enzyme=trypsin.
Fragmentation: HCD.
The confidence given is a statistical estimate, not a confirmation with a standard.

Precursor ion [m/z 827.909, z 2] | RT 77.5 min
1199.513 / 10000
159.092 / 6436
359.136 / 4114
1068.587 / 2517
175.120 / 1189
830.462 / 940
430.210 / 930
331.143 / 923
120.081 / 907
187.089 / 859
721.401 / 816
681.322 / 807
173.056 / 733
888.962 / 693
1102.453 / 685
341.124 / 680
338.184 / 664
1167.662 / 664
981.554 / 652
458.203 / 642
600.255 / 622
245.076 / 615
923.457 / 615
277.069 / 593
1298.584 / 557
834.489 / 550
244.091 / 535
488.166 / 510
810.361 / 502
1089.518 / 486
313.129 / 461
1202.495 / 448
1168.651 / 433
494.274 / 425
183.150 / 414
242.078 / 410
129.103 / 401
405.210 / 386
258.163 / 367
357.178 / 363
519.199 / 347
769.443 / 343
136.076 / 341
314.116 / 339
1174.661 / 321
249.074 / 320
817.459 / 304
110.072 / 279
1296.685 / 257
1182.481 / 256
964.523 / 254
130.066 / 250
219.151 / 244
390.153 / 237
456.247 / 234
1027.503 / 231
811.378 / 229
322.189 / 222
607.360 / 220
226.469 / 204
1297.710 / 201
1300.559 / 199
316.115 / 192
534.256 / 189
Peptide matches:
  DGADEVSFLNITAFR (firm)
Modifications: none
Elemental formula: C73H111N19O25
Calculated mass: 1653.7999 Da
Share of listed intensity explained: 21%
Backbone bonds with an ion: 11 of 14
Observed mass: 1653.803 Da
Residues whose order the peaks leave open: D1-G2, D4-E5, T12-A13
Marked peaks:
1068.587 → y9+
175.120 → y1+
120.081 → F immonium
721.401 → y6+
173.056 → b2+
1167.662 → y10+
981.554 → y8+
834.489 → y7+
244.091 → b3+
488.166 → b5+
494.274 → y4+
817.459 → y7-NH3+
964.523 → y8-NH3+
322.189 → y2+
607.360 → y5+
316.115 → ADE internal